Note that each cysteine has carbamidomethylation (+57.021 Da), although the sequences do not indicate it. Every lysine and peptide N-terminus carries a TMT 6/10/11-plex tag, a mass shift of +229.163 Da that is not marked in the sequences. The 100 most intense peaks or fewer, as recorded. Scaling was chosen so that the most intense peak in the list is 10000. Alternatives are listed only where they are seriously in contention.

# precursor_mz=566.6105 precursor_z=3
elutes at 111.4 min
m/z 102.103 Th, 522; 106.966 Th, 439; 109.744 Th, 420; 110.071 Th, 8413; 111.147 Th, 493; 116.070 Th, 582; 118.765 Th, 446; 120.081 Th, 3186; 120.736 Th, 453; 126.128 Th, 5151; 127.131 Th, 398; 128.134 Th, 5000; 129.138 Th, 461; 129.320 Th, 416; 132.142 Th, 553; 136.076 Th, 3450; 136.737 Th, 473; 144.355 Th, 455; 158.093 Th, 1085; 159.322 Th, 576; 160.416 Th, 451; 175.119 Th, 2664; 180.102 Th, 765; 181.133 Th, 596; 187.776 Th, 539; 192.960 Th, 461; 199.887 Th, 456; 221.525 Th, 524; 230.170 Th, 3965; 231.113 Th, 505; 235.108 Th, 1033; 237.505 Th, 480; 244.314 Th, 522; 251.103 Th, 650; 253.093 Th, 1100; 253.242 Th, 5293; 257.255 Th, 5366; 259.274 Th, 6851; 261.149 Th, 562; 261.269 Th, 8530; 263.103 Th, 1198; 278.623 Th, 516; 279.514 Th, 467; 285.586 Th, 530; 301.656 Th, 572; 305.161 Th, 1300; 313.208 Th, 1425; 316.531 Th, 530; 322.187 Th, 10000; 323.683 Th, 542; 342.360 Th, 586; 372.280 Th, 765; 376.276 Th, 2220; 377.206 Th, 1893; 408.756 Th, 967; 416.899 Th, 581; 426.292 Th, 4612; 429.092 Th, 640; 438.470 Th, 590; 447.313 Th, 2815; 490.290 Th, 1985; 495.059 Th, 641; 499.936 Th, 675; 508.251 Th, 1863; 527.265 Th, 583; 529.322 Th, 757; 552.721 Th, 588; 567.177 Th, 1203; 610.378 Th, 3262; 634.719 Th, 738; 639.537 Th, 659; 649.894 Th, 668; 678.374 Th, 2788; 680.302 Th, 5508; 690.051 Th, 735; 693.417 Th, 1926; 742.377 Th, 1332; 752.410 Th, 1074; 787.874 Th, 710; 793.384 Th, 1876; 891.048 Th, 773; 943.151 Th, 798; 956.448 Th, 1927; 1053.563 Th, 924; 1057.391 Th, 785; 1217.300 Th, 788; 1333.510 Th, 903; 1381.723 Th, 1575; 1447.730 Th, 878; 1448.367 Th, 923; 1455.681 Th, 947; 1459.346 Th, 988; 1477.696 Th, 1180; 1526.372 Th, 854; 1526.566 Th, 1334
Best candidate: M[+15.9949]LHDYIGDADFR
Confidence in the match: very strong
Also possible: none close
Chemical formula: C72[13C]4H113N18[15N]O23S
Theoretical neutral mass: 1696.8082 Da
Intensity explained: 45%
Bond coverage: 8 of 11
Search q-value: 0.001
Protein: Aminopeptidase (MGAL_10B019629, A0A8B6D196)
Annotation: [(110.071, "immonium H"), (120.081, "immonium F"), (126.128, "tag reporter"), (127.131, "tag reporter"), (128.134, "tag reporter"), (129.138, "tag reporter"), (136.076, "immonium Y"), (158.093, "y1-NH3"), (175.119, "y1"), (230.170, "intact tag"), (305.161, "y2-NH3"), (322.187, "y2"), (377.206, "b1"), (426.292, "b2-CH4SO"), (490.290, "b2"), (508.251, "y4"), (678.374, "b4-CH4SO"), (680.302, "y6"), (742.377, "b4"), (793.384, "y7"), (956.448, "y8")]

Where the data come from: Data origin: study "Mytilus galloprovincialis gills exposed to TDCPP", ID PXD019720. Sample organism: Mytilus galloprovincialis. Conditions of this sample: run type: fraction series; material: gills; mixed conditions: control, solvent control (acetone) and TDCPP 10 µg/L at 7 and 28 days; extract: high pH reversed-phase peptide fraction; fraction: fraction 4. Digested with trypsin. MS instrument: LTQ Orbitrap Elite.